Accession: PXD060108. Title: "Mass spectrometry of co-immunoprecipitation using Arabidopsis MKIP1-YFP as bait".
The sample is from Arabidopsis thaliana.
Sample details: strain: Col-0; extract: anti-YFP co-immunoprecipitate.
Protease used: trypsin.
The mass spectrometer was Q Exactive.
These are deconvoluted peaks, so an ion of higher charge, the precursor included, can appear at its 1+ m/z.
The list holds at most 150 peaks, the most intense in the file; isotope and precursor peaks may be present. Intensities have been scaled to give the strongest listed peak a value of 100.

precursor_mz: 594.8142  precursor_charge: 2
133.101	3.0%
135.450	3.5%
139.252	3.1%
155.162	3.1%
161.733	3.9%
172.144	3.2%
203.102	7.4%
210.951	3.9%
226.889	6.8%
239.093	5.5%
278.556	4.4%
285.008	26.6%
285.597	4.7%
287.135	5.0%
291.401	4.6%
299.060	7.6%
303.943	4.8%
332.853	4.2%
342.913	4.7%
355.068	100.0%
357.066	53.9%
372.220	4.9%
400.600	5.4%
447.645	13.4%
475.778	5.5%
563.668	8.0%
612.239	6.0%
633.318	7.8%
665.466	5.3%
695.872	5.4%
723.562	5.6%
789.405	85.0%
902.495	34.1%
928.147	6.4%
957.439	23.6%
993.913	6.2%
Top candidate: TGQIGVLEDTR
Probability correct: 0.90
Mods: none; Share of listed intensity explained: 27%; Cleavages seen: 3 of 10; Observed mass: 1187.614 Da; Residues whose order the peaks leave open: T1-Q3, G5-V6, L7-R11
Interpreted peaks: y5 = 633.318, y7 = 789.405, y8 = 902.495, b3 = 287.135